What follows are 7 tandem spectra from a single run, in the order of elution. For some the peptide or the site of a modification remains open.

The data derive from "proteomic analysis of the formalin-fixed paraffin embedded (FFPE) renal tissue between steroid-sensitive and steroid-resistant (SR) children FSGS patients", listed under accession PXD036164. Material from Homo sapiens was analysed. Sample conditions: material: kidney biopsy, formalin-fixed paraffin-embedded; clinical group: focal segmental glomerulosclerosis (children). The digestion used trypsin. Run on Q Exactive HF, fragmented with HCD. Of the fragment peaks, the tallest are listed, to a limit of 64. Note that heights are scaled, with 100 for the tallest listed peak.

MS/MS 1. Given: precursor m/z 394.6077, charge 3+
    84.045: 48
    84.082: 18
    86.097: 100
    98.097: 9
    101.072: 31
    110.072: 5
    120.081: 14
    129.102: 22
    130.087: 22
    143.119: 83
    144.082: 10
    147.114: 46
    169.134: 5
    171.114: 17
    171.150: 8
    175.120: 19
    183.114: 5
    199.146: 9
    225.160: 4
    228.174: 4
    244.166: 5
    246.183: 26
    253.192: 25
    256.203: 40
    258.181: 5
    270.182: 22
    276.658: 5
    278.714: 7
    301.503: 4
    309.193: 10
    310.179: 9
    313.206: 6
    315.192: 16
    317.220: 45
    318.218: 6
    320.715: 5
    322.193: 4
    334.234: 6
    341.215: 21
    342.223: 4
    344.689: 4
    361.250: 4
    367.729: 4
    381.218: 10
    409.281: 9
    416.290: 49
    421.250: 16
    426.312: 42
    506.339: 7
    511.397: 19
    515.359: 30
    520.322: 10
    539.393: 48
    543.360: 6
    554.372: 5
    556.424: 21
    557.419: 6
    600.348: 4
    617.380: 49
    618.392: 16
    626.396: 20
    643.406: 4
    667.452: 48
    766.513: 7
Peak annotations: {"86.097": "immonium L/I", "143.119": "internal GL-28", "416.290": "y4", "539.393": "b5", "84.045": "immonium Q-17", "667.452": "b6", "147.114": "y1", "317.220": "y3", "426.312": "b4", "256.203": "internal K[+28.0313]V", "101.072": "immonium Q", "515.359": "y5", "246.183": "y2", "253.192": "b2-17", "129.102": "y1-18", "270.182": "internal VGL", "130.087": "y1-17", "626.396": "y6-17", "511.397": "a5", "84.082": "immonium K-17", "171.114": "internal GL", "199.146": "internal VV", "409.281": "b4-17", "171.150": "internal VV-28", "766.513": "b7", "334.234": "b6(2+)", "258.181": "y5(2+)", "228.174": "y2-18", "643.406": "y6"}
Top candidate: LK[+28.0313]VGLQVVAVK (85%); or other (15%)
PTMs: dimethylation on K2
Error: +8.9 ppm
Share of listed intensity explained: 72%
Cleavages seen: 7 of 10

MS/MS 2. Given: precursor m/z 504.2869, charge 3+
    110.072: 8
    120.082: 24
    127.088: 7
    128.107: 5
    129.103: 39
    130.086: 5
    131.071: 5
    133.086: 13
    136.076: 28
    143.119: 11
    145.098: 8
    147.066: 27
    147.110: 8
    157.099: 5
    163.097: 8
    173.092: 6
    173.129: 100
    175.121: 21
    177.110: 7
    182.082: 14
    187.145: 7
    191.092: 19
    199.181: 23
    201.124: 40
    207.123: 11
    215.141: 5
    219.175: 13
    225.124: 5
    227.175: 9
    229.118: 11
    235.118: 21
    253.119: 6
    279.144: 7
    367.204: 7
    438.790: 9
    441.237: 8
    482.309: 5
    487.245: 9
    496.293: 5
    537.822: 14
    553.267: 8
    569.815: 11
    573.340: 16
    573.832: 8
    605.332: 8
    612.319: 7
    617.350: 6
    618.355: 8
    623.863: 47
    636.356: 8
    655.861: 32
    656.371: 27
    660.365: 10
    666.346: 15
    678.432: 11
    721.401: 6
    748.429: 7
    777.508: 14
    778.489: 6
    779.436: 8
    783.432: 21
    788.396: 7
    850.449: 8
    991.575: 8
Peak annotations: {"173.129": "a2", "623.863": "y11-64(2+)", "201.124": "b2", "655.861": "y11(2+)", "136.076": "immonium Y", "175.121": "y1", "573.340": "y10-64(2+)", "537.822": "y9-64(2+)", "777.508": "y6", "569.815": "y9(2+)", "678.432": "y5", "438.790": "y7(2+)", "991.575": "y8", "605.332": "y10(2+)", "496.293": "y8(2+)"}
Top candidate: TVTAM[+15.9949]DVVYALK[+28.0313]R (85%); or other (15%)
PTMs: oxidation on M5 and dimethylation on K12
Error: +10.8 ppm
Share of listed intensity explained: 41%
Cleavages seen: 8 of 12

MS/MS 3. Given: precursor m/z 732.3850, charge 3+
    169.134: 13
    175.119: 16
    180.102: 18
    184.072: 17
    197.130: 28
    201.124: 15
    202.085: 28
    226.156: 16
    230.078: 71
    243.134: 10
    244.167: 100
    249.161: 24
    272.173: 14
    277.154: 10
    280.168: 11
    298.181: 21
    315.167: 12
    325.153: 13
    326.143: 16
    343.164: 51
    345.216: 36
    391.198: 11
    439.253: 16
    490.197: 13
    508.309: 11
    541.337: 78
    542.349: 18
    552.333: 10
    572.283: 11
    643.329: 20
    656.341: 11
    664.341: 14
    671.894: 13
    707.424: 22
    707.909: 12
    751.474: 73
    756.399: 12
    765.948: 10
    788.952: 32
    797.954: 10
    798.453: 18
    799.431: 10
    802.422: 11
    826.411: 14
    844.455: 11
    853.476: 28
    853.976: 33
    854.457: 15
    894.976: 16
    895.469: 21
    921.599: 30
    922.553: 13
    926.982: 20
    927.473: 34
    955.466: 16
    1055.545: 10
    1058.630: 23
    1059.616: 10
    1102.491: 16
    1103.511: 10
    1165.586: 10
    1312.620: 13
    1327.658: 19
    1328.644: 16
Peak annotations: {"244.167": "y2", "541.337": "y5", "751.474": "y7", "230.078": "b2", "343.164": "b3", "345.216": "y3", "853.976": "y15(2+) M+1", "788.952": "y14(2+)", "853.476": "y15(2+)", "202.085": "a2", "197.130": "internal PV", "1058.630": "y10", "707.424": "y13(2+)", "926.982": "y16(2+)", "226.156": "y2-18", "201.124": "internal VT", "490.197": "b4", "169.134": "internal PV-28", "671.894": "y12(2+)", "325.153": "b3-18", "315.167": "a3", "844.455": "y15-18(2+)", "391.198": "internal YAK[+27.9949]"}
Top candidate: NDLM[+15.9949]EYAK[+27.9949]QHGIPIPVTPK (90%)
PTMs: oxidation on M4 and formylation on K8
Error: +10.9 ppm
Share of listed intensity explained: 55%
Cleavages seen: 11 of 18

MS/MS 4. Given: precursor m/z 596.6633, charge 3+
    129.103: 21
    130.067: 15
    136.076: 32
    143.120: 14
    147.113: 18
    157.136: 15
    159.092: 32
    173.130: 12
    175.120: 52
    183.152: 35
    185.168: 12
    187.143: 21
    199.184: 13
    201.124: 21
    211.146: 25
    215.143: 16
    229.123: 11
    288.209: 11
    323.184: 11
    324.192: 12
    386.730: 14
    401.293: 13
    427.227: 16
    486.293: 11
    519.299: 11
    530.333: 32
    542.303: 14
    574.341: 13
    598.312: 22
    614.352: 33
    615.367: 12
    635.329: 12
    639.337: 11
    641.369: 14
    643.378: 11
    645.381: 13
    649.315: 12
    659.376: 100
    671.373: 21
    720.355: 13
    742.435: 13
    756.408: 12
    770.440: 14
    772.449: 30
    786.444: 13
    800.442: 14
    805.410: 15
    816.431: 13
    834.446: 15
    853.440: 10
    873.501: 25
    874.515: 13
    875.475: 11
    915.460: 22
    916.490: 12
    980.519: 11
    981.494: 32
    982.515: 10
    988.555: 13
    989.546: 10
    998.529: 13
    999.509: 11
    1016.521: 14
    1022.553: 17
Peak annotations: {"659.376": "y5", "175.120": "y1", "614.352": "b5", "159.092": "immonium W", "530.333": "y4", "772.449": "y6", "873.501": "y7", "915.460": "b7", "201.124": "b2", "641.369": "y5-18", "386.730": "y6(2+)", "1016.521": "b8", "800.442": "b6", "401.293": "y3", "173.130": "a2", "486.293": "b4"}
Top candidate: VTK[+14.0157]E[+14.0157]QWDTIEELIR (90%)
PTMs: methylation on K3 and methylation on E4
Error: +12.0 ppm
Share of listed intensity explained: 38%
Cleavages seen: 10 of 13

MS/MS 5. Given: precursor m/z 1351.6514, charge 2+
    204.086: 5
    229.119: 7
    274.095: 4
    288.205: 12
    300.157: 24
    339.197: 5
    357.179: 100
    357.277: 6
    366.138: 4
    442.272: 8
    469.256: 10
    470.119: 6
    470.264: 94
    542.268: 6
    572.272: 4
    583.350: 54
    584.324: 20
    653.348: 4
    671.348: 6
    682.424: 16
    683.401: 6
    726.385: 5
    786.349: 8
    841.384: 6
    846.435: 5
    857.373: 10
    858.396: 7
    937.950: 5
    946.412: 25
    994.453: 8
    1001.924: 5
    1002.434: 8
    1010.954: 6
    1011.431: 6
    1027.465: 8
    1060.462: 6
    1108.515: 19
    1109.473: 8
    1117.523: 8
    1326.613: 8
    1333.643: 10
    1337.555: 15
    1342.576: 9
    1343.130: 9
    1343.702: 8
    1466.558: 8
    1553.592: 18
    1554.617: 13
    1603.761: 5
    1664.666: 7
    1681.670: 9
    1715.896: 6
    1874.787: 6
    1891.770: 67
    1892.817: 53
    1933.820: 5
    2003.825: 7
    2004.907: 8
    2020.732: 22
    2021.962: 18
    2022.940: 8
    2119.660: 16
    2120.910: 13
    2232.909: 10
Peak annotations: {"357.179": "b4", "470.264": "b5", "583.350": "b6", "946.412": "y17(2+)", "300.157": "b3", "1108.515": "b22-18(2+)", "682.424": "b7", "1337.555": "y12", "469.256": "y3", "857.373": "y7", "1681.670": "y15", "1343.130": "prec-17(2+)", "786.349": "y6", "442.272": "a5", "1117.523": "b22(2+)", "994.453": "y8", "1002.434": "y18-17(2+)", "229.119": "b2", "2003.825": "y18-17", "1664.666": "y15-17", "1874.787": "y17-17", "1060.462": "y19(2+)", "1010.954": "y18(2+)", "1001.924": "y18-18(2+)"}
Top candidate: [+27.9949]-TVAGIIVEPIQSEGGDNHASDDFFR (90%)
PTMs: formylation on the N-terminus
Error: +9.7 ppm
Share of listed intensity explained: 51%
Cleavages seen: 13 of 24

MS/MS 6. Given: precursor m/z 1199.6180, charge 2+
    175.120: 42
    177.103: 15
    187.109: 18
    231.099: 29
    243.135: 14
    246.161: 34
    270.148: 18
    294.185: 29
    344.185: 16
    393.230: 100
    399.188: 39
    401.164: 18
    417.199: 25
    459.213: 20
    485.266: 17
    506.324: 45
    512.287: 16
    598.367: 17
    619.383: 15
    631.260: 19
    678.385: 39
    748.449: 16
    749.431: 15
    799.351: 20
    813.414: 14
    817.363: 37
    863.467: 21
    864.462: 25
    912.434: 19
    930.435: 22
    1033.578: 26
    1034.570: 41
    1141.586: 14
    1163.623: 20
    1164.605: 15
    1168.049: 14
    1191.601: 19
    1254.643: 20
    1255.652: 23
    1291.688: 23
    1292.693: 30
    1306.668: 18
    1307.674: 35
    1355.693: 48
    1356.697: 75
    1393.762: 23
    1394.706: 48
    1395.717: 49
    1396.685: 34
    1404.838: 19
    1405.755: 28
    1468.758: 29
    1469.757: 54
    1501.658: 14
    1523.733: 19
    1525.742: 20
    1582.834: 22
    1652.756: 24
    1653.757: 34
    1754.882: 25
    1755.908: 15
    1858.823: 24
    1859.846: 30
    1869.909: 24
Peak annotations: {"1356.697": "y12 M+1", "1355.693": "y12", "399.188": "b4-18", "678.385": "y6", "817.363": "b8", "1292.693": "y12-64 M+1", "294.185": "y2", "1468.758": "y13", "417.199": "b4", "1255.652": "y11 M+1", "1291.688": "y12-64", "930.435": "b9", "1254.643": "y11", "459.213": "internal TELN[+0.9840]", "799.351": "b8-18", "912.434": "b9-18", "270.148": "b3-18", "187.109": "b2", "344.185": "internal TEL"}
Top candidate: SVTELN[+0.9840]GDIITNTM[+15.9949]TLGDIVFK (70%); or other (30%)

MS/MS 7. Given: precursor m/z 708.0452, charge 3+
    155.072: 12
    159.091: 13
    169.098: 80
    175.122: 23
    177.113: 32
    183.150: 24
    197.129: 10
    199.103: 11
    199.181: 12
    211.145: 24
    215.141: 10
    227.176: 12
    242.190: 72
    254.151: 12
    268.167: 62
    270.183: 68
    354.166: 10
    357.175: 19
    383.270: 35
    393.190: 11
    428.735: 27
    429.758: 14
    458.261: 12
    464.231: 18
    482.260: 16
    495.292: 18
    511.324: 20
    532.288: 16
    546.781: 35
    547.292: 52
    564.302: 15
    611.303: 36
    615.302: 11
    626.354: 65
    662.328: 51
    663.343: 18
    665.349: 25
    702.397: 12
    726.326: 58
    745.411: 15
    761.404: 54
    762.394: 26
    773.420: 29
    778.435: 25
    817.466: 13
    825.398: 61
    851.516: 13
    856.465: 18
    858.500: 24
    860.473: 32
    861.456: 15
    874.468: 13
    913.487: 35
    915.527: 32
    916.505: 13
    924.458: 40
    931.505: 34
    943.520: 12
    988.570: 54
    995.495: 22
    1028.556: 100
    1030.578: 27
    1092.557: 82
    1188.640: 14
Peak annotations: {"1028.556": "y10-64", "1092.557": "y10", "169.098": "internal PA", "242.190": "a2", "270.183": "b2", "626.354": "b5", "268.167": "internal VPA", "825.398": "y7", "726.326": "y6", "662.328": "y6-64", "924.458": "y8", "611.303": "y5", "383.270": "b3", "913.487": "b8-18", "546.781": "y10(2+)", "931.505": "b8", "860.473": "y8-64", "773.420": "b6", "175.122": "y1", "995.495": "y9", "511.324": "b4", "464.231": "y4", "856.465": "b7-18", "482.260": "internal PAVVD", "874.468": "b7", "199.181": "internal IL-28", "227.176": "internal IL", "254.151": "internal GVP", "393.190": "y3", "197.129": "internal VP"}
Top candidate: [+57.0215]-VILQDFTGVPAVVDFAAM[+15.9949]R (70%); or other (30%)